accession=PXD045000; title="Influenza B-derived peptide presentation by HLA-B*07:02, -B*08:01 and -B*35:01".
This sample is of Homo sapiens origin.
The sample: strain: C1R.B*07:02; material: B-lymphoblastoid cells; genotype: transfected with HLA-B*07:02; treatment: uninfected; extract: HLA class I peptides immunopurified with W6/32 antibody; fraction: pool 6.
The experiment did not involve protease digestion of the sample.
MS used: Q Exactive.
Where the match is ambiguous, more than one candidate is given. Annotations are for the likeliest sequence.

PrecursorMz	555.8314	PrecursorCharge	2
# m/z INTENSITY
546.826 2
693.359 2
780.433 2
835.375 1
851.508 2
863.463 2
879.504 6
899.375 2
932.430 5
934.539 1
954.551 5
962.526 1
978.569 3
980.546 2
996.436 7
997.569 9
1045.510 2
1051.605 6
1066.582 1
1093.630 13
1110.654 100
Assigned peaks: 546.826 = parent-H2O++ | 693.359 = b5-NH3+ | 863.463 = b7-NH3+ | 954.551 = y8+ | 962.526 = b8-NH3+ | 1110.654 = parent+
Peptide: RPYRHIGVL
Confidence in the match: toss-up, 60%
Also possible: other, toss-up, 40%
Measured neutral mass: 1109.648 Da